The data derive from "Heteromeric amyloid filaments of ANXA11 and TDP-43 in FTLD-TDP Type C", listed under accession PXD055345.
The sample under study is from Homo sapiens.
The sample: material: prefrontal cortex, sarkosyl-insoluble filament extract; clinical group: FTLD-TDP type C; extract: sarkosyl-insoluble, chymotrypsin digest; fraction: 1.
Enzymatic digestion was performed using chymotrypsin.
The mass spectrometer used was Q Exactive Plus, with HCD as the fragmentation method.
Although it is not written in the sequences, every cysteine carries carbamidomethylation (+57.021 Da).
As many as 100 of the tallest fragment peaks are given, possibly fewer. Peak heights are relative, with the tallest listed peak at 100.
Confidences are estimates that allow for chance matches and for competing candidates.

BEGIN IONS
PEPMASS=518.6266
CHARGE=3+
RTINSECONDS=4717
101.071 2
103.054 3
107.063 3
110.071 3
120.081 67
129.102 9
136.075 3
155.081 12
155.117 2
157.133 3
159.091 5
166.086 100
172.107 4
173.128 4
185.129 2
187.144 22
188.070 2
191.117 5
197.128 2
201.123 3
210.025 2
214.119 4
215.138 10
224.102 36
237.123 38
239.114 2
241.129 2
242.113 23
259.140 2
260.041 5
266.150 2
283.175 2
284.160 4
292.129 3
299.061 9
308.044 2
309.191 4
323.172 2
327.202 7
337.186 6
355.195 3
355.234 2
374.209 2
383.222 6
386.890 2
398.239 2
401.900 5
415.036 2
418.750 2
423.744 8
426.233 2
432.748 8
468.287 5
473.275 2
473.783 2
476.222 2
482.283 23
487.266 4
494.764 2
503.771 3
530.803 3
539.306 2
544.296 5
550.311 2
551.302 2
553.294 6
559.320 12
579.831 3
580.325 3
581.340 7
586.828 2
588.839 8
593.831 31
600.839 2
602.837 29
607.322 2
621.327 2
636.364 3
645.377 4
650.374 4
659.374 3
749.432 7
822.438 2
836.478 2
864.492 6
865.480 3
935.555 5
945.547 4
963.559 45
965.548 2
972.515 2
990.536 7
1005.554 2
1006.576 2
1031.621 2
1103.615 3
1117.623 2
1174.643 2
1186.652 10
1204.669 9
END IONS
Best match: TLKTHPSVVPGSIAF
ID confidence: near certain
Next best: n/a
Modifications: none; Elemental formula: C72H116N18O20; Matched intensity: 72%; Bond coverage: 8 of 14; Taxon: Homo sapiens; Precursor neutral mass: 1552.858 Da; Order not shown by the fragments: T1-L2, K3-H5, P6-V8, P10-G11
Fragment annotation:
y1	166.086
y2	237.123
b2	215.138
b5	581.340
b8	864.492
b8 2+	432.748
b9	963.559
b9 2+	482.283
b11 2+	559.320
b12	1204.669
b12 2+	602.837
b13 2+	659.374
b2-H2O	197.128
b7-H2O 2+	374.209
b8-H2O 2+	423.744
b9-H2O	945.547
b9-H2O 2+	473.275
b11-H2O 2+	550.311
b12-H2O	1186.652
b12-H2O 2+	593.831
b13-H2O 2+	650.374
a2	187.144
internal PG	155.081
internal IA-CO	157.133
internal SI-CO	173.128
internal IA	185.129
internal SI	201.123
internal PGS-H2O	224.102
internal TH	239.114
internal PGS	242.113
internal PSV-H2O	266.150
internal PSV	284.160
internal PGSI	355.195
internal PGSIA	426.233
immonium H	110.071
immonium F	120.081